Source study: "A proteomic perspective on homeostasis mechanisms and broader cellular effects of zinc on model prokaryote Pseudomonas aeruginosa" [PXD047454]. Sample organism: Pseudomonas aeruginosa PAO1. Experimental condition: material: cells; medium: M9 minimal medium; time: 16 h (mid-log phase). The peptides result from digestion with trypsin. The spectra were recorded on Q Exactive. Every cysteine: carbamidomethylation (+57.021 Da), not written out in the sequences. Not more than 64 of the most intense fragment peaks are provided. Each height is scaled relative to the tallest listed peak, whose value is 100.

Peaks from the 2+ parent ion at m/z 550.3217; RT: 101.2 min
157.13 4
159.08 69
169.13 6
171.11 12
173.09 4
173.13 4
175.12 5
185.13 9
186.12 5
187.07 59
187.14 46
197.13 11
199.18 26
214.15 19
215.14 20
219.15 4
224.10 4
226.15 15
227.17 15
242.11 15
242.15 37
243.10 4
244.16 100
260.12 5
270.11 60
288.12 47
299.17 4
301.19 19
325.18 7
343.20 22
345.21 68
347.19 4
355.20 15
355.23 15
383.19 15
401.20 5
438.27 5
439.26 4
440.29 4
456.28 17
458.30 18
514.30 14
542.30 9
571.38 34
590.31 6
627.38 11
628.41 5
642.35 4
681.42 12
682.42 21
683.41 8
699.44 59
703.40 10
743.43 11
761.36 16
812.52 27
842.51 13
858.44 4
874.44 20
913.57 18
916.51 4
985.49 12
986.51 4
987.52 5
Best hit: DATLQIITPK
Assignment confidence: very high, 99%
PTMs: none | Formula: C49H86N12O16 | Share of listed intensity explained: 76% | Bonds covered: 7 of 9 | Taxon: Pseudomonas aeruginosa | Measured neutral mass: 1098.629 Da
Peak annotations:
| m/z | ion |
|---|---|
| 159.08 | a2 |
| 173.09 | int AT |
| 187.07 | b2 |
| 187.14 | int TL-CO |
| 197.13 | int TL-H2O |
| 199.18 | int II-CO |
| 214.15 | int LQ-CO |
| 215.14 | int TL |
| 226.15 | y2-H2O |
| 227.17 | int II |
| 242.15 | int LQ |
| 244.16 | y2 |
| 260.12 | a3 |
| 270.11 | b3-H2O |
| 288.12 | b3 |
| 325.18 | int TLQ-H2O |
| 343.20 | int TLQ |
| 345.21 | y3 |
| 355.23 | int LQI |
| 383.19 | b4-H2O |
| 401.20 | b4 |
| 440.29 | y4-H2O |
| 456.28 | int TLQI |
| 458.30 | y4 |
| 571.38 | y5 |
| 681.42 | y6-H2O |
| 682.42 | y6-NH3 |
| 699.44 | y6 |
| 812.52 | y7 |
| 913.57 | y8 |
Probably co-isolated: LANVLSEAGVK (2+, m/z 550.82): b2 185.13, b3 299.17, y6 590.31, y7 703.40, y9 916.51